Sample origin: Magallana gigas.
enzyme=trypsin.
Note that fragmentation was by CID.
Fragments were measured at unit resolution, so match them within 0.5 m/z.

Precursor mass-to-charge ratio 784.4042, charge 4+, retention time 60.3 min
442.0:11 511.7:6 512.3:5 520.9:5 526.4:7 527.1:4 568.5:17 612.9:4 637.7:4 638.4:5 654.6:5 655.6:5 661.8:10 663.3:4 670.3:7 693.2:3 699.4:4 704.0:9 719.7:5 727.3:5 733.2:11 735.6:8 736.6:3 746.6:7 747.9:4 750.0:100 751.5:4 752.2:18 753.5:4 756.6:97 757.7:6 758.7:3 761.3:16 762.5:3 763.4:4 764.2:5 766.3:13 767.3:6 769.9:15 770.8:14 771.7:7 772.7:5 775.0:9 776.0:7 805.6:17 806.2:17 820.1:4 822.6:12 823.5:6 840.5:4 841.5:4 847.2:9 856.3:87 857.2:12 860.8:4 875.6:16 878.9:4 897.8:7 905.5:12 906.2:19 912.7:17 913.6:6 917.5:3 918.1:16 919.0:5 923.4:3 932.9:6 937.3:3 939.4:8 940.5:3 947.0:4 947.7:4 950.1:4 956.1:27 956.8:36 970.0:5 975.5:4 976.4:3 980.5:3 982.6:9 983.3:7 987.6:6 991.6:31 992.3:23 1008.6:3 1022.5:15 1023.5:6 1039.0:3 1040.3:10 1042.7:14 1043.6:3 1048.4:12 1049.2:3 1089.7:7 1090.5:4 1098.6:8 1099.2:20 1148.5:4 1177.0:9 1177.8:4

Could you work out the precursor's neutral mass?
3133.588 Da, found by subtracting 1.00728 from the m/z and multiplying the difference by 4.

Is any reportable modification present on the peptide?
None to report.

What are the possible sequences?
IPESQDLGVTIATVTATDRDTQSPHNVIR
Confidence: near certain, 99%
Other possibilities: none

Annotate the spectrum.
y15++: 856.3
y18++: 991.6
y17++: 956.1
y14++: 805.6
b10-H2O: 1022.5
y13++: 769.9
b20++: 1042.7
y19++: 1048.4
y16++: 905.5
y7 or y23+++: 822.6
y22++: 1177.0
b14-H2O++: 704.0
b9: 939.4
b6: 670.3
y5: 638.4
b9 13C: 940.5

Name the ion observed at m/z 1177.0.
Identity of m/z 1177.0: y22++ - the last 22 residues (GVTIATVTATDRDTQSPHNVIR), charge 2+.

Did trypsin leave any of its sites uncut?
1; cleavage was missed after R19.

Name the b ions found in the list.
b6, b9 and b20.